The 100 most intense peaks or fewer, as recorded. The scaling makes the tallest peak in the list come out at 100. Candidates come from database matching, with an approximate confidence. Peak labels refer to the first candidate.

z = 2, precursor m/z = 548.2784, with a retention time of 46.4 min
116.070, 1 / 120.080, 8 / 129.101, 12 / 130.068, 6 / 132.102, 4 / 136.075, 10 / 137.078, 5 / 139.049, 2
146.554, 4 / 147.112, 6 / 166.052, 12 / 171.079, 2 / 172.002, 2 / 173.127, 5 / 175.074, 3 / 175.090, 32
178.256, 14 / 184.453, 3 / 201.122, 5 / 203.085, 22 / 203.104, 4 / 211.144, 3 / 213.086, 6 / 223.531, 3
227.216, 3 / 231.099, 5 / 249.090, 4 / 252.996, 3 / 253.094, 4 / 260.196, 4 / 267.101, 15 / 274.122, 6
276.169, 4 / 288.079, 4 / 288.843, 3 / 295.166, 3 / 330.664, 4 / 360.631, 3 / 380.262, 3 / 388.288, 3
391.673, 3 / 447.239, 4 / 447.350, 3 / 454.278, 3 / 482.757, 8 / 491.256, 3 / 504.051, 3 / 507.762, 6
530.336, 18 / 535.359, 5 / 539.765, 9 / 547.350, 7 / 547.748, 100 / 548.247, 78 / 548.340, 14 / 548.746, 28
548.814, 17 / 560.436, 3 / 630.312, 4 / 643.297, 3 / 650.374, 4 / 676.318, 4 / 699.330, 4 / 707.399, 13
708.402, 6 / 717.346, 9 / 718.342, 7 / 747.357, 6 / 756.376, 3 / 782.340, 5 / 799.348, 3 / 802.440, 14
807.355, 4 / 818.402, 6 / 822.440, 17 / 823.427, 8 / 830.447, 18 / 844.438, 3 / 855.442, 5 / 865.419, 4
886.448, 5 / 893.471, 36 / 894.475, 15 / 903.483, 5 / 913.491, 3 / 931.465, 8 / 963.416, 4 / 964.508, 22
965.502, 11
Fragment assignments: y1 147.112 | y2 260.196 | y3 388.288 | y4 535.359 | y7 822.440 | y8 893.471 | y8++ 447.239 | y9 964.508 | y9++ 482.757 | b2 203.085 | b3 274.122 | y1-H2O 129.101 | a2 175.090 | precursor-NH3++ 539.765 | imm(F) 120.080 | y8 13C 894.475
Proposed peptide: MAADGDFKIK (0.99)
Chemical formula: C48H78N12O15S
Theoretical neutral mass: 1094.5430 Da
Mass error: -0.7 ppm
Bond coverage: 7 of 9
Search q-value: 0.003
Organism: Homo sapiens
Observed mass: 1094.542 Da

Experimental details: The sample under study is from Homo sapiens. The sample: clinical group: acute myeloid leukemia; extract: HLA-bound peptides (immunoprecipitation). The peptides were analyzed without enzymatic digestion. The experiment used HCD for fragmentation.